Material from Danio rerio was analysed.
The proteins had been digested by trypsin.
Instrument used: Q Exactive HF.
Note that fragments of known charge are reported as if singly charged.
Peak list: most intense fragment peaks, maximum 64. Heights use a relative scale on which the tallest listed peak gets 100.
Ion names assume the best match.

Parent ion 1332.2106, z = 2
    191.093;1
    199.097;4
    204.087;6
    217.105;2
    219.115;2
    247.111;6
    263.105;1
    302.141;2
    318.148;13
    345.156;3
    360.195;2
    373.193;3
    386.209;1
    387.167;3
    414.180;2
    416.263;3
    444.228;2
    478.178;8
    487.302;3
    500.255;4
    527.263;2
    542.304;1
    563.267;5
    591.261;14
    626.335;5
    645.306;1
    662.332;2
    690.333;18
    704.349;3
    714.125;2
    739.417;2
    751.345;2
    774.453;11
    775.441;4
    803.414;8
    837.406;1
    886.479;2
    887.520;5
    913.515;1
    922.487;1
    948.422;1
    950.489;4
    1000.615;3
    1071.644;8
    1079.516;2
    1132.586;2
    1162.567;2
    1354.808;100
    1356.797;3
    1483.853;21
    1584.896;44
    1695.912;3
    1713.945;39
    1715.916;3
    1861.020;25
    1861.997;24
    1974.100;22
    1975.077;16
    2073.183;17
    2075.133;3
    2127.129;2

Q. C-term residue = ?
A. Residue: arginine (R).

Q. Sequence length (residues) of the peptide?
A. Residue count: 25.

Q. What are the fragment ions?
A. 416.263 = y4, 487.302 = y5 +A, 774.453 = y8 +SSL, 887.520 = y9 +I, 1000.615 = y10 +L, 1071.644 = y11 +A, 1354.808 = y14 +PSV, 1483.853 = y15 +E, 1584.896 = y16 +T, 1713.945 = y17 +E, 1861.020 = y18 +F, 1974.100 = y19 +L, 2073.183 = y20 +V, 247.111 = b2 +M[Oxidation]V, 318.148 = b3 +A, 478.178 = b4 +C[Carbamidomethyl], 591.261 = b5 +I, 690.333 = b6 +V, 803.414 = b7 +L, 950.489 = b8 +F, 1079.516 = b9 +E, 1695.912 = y17-18, 922.487 = y18-17(2+), 414.180 = b4-64, 527.263 = b5-64, 626.335 = b6-64, 739.417 = b7-64, 1162.567 = b10-18, 219.115 = a2, 563.267 = a5, 373.193 = int C[Carbamidomethyl]IV, 444.228 = int VAC[Carbamidomethyl]I

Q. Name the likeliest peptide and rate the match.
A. {"M[Oxidation]VAC[Carbamidomethyl]IVLFETEPSVALISSLAGALR": 0.99}

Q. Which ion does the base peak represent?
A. The signal at m/z 1354.808 is annotated y14: the last 14 residues (PSVALISSLAGALR), charge 1+.

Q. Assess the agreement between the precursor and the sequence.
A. A theoretical m/z of 1332.2110 puts the error at -0.3 ppm.